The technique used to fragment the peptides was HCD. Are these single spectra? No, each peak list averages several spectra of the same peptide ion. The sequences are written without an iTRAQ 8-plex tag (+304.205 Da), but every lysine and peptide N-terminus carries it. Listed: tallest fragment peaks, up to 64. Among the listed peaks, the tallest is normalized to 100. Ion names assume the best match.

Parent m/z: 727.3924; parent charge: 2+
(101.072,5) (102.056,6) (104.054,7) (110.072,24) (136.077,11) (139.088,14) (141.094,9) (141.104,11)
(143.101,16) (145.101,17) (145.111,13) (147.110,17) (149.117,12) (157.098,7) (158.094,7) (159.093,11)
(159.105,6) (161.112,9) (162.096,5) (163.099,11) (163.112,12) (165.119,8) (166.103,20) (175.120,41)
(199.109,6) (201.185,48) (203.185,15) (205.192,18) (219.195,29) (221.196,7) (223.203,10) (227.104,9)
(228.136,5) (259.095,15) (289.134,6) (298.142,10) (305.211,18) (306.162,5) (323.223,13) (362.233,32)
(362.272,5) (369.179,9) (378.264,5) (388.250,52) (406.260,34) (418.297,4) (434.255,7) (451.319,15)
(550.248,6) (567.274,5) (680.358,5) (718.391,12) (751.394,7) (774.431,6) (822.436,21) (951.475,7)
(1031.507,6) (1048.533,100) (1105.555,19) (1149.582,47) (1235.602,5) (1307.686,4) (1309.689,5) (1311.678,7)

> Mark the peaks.
imm(E) (102.056) | imm(M) (104.054) | y1-17 (158.094) | y1 (175.120) | y2-17 (289.134) | internal PEA (298.142) | intact tag (305.211) | y2 (306.162) | internal PEAA (369.179) | a1 (378.264) | b1 (406.260) | y4-17 (550.248) | y4 (567.274) | y5 (680.358) | p-18^2+ (718.391) | y6 (751.394) | b5 (774.431) | y7 (822.436) | y8 (951.475) | y9-17 (1031.507) | y9 (1048.533)

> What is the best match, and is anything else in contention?
TPEAALNFMR, almost certain, 99%